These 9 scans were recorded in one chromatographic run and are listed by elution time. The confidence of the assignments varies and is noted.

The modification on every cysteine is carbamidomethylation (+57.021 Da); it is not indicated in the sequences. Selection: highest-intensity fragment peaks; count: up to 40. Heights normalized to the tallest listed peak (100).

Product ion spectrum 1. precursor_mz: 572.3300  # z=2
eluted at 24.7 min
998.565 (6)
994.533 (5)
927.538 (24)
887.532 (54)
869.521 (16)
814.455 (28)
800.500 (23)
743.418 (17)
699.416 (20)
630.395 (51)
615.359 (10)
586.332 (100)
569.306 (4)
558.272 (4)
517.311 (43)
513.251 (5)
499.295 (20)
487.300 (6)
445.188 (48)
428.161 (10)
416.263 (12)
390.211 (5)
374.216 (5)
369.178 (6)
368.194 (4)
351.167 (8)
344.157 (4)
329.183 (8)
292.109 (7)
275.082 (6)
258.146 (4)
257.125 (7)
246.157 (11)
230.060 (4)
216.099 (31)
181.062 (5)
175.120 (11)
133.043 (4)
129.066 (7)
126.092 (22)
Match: GAQSK[Acetyl]LTK[Acetyl]AR
Estimated probability: 0.90
Other contenders: -
Precursor error: +4.1 ppm; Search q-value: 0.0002; Order not shown by the fragments: G1-A2
Identified fragments:
175.12 → y1
246.16 → y2
416.26 → y3
517.31 → y4
630.40 → y5
800.50 → y6
887.53 → y7
129.07 → b2
257.13 → b3
344.16 → b4
499.30 → y4-H2O
869.52 → y7-H2O
998.57 → y8-NH3
126.09 → imm K(ac)-NH3

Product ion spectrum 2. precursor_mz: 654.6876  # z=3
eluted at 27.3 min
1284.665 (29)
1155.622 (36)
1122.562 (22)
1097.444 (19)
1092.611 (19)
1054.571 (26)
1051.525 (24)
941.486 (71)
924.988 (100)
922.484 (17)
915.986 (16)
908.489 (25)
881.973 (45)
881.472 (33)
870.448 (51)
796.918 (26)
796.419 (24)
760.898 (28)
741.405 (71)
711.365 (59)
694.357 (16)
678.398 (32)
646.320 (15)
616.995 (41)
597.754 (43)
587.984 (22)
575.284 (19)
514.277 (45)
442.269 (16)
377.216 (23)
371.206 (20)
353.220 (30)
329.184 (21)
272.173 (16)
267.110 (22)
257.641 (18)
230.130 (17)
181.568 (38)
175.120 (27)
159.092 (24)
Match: ISK[Acetyl]AVHETIAEGK[Acetyl]HTTR
Estimated probability: 0.90
Other contenders: -
Precursor error: +4.0 ppm; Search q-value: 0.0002; Order not shown by the fragments: G12-K13
Identified fragments:
175.12 → y1
377.22 → y3
514.28 → y4
257.64 → y4²⁺
741.41 → y6
371.21 → y6²⁺
870.45 → y7
941.49 → y8
1054.57 → y9
1155.62 → y10
1284.67 → y11
711.37 → y12²⁺
760.90 → y13²⁺
796.42 → y14²⁺
881.47 → y15²⁺
587.98 → y15³⁺
924.99 → y16²⁺
617.00 → y16³⁺
442.27 → b4
678.40 → b6
908.49 → b8
1092.61 → b10
915.99 → y16-H2O²⁺
353.22 → b3-H2O
267.11 → HE internal
329.18 → SK[Acetyl]A internal
796.92 → y14²⁺ M+1
881.97 → y15²⁺ M+1

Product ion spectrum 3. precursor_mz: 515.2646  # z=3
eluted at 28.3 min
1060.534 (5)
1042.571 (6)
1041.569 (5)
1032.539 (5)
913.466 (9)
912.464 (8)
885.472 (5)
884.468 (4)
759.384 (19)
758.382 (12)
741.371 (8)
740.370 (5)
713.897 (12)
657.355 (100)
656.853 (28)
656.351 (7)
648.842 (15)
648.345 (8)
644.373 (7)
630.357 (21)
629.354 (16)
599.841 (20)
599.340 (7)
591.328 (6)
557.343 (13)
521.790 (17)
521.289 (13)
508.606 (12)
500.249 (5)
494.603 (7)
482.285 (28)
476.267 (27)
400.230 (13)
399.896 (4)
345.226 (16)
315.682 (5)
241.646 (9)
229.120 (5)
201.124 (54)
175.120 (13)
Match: NDDNTK[Acetyl]K[Acetyl]SPITAR
Estimated probability: 0.35
Other contenders: -
Identified fragments:
175.12 → y1
557.34 → y5
644.37 → y6
591.33 → y10-H2O²⁺
648.84 → y11-H2O²⁺

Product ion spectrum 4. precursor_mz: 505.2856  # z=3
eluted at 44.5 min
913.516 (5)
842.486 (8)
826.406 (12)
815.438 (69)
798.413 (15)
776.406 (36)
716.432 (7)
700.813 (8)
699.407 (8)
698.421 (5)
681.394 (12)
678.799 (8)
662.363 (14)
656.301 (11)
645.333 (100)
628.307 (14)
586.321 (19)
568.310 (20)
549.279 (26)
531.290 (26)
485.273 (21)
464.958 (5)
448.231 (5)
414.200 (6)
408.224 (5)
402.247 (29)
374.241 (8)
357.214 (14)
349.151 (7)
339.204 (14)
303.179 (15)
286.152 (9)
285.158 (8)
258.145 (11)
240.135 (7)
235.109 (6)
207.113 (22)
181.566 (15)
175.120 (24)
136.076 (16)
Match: K[Acetyl]SVQTLK[Acetyl]NEVQR
Estimated probability: 0.85
Other contenders: [Acetyl]-KSVQTLK[Acetyl]NEVQR (prob. 0.05)
Precursor error: +5.9 ppm; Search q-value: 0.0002; Order not shown by the fragments: K1-S2
Identified fragments for the first candidate:
175.12 → y1
303.18 → y2
402.25 → y3
531.29 → y4
645.33 → y5
815.44 → y6
408.22 → y6²⁺
258.15 → b2
357.21 → b3
485.27 → b4
586.32 → b5
699.41 → b6
286.15 → y2-NH3
628.31 → y5-NH3
798.41 → y6-NH3
240.14 → b2-H2O
339.20 → b3-H2O
568.31 → b5-H2O
681.39 → b6-H2O
285.16 → K[Acetyl]N internal
414.20 → K[Acetyl]NE internal

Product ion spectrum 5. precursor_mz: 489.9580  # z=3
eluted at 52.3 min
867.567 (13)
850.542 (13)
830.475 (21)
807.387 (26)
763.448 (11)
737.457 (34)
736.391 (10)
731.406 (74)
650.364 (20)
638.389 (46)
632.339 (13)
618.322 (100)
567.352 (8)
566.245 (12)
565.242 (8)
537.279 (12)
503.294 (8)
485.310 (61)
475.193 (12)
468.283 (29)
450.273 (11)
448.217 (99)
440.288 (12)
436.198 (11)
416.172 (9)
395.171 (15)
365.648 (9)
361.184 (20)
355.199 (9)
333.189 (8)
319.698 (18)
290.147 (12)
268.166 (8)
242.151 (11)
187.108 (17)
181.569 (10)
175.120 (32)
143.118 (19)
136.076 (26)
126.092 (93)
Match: K[Acetyl]PSIK[Acetyl]VLK[Acetyl]SGER
Estimated probability: 0.80
Other contenders: -
Identified fragments:
175.12 → y1
361.18 → y3
448.22 → y4
618.32 → y5
731.41 → y6
830.48 → y7
268.17 → b2
355.20 → b3
468.28 → b4
638.39 → b5
319.70 → b5²⁺
737.46 → b6
850.54 → b7
450.27 → b4-H2O
143.12 → a1
440.29 → a4
567.35 → PSIK[Acetyl]V internal
126.09 → imm K(ac)-NH3

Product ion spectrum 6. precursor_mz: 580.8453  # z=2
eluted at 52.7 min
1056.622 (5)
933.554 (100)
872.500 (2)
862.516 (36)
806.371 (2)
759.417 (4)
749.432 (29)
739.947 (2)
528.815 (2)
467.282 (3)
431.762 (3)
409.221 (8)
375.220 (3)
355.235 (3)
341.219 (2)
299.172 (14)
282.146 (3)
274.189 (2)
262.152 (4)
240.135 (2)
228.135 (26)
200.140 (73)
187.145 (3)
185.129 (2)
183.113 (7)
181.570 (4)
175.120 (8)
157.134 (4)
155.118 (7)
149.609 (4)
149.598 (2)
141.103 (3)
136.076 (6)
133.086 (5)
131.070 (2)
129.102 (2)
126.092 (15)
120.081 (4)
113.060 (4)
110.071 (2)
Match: NIALK[Acetyl]K[Acetyl]FSR
Estimated probability: 0.90
Other contenders: -
Precursor error: +4.0 ppm; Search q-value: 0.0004; Order not shown by the fragments: N1-I2
Identified fragments:
175.12 → y1
262.15 → y2
409.22 → y3
749.43 → y5
375.22 → y5²⁺
862.52 → y6
431.76 → y6²⁺
933.55 → y7
467.28 → y7²⁺
228.14 → b2
299.17 → b3
282.15 → b3-NH3
200.14 → a2
157.13 → IA-CO internal
185.13 → IA internal
341.22 → K[Acetyl]K[Acetyl] internal
355.24 → ALK[Acetyl] internal
120.08 → imm F
126.09 → imm K(ac)-NH3

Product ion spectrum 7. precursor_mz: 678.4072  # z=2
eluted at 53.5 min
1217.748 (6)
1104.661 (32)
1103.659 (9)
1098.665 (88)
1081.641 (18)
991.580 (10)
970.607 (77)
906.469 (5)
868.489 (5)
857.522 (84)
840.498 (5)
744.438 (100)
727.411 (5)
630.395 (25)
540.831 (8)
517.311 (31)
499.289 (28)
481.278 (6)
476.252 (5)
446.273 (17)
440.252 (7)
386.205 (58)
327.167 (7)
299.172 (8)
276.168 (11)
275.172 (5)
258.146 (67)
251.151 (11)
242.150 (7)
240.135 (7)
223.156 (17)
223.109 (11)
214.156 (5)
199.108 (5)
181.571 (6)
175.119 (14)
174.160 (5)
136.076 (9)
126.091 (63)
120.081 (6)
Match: SK[Acetyl]QLINLAK[Acetyl]TR
Estimated probability: 0.90
Other contenders: -
Precursor error: +4.9 ppm; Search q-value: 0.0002; Order not shown by the fragments: S1-K2
Identified fragments:
175.12 → y1
276.17 → y2
446.27 → y3
517.31 → y4
630.40 → y5
744.44 → y6
857.52 → y7
970.61 → y8
1098.67 → y9
258.15 → b2
386.21 → b3
499.29 → b4
540.83 → b9²⁺
727.41 → y6-NH3
840.50 → y7-NH3
1081.64 → y9-NH3
240.14 → b2-H2O
481.28 → b4-H2O
214.16 → QL-CO internal
242.15 → QL internal
299.17 → K[Acetyl]Q internal
126.09 → imm K(ac)-NH3

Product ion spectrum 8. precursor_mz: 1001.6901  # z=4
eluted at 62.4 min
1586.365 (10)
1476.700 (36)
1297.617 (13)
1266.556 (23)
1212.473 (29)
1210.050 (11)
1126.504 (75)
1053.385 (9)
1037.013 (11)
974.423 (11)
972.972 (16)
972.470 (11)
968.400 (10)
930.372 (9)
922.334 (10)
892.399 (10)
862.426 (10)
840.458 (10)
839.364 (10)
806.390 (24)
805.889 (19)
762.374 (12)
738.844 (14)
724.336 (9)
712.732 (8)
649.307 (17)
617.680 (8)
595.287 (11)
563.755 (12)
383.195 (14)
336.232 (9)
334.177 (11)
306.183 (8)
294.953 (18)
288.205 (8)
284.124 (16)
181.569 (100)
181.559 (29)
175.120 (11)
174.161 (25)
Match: K[Acetyl]YNFEDEEDFIDDDDGAGYISGK[Acetyl]K[Acetyl]PHNEHSYSR
Estimated probability: 0.35
Other contenders: -
Identified fragments:
175.12 → y1
649.31 → y5
892.40 → y7
1126.50 → y9
563.76 → y9²⁺
762.37 → y12²⁺
805.89 → y13²⁺
862.43 → y14²⁺
972.47 → y16²⁺
1266.56 → y22²⁺
334.18 → b2
595.29 → b4
724.34 → b5
839.36 → b6
968.40 → b7
1212.47 → b9
306.18 → a2
806.39 → y13²⁺ M+1
972.97 → y16²⁺ M+1

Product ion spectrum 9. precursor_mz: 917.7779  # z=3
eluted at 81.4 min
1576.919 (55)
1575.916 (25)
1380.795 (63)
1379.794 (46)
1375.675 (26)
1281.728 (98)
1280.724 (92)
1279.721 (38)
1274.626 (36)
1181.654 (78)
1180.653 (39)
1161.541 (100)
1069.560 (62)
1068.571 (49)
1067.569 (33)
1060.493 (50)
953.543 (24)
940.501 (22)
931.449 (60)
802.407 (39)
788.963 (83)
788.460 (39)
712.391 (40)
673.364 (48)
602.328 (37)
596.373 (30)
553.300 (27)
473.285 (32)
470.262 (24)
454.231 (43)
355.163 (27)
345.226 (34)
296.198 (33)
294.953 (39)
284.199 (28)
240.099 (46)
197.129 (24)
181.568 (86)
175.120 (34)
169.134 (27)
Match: LK[Acetyl]DALELDEFCTLTEEEAEQK[Acetyl]R
Estimated probability: 0.90
Other contenders: -
Precursor error: +5.9 ppm; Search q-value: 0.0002; Order not shown by the fragments: L1-K2, D3-A4, L5-E6, L7-D8, E9-C11
Identified fragments:
175.12 → y1
345.23 → y2
473.29 → y3
602.33 → y4
673.36 → y5
802.41 → y6
931.45 → y7
1060.49 → y8
1161.54 → y9
1274.63 → y10
1375.68 → y11
284.20 → b2
470.26 → b4
712.39 → b6
940.50 → b8

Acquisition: Sample origin: Saccharomyces cerevisiae. Experimental condition: material: cells; medium: medium lacking leucine and uracil. Protein cleavage by trypsin. Precursors were fragmented using HCD; instrument: Orbitrap Eclipse.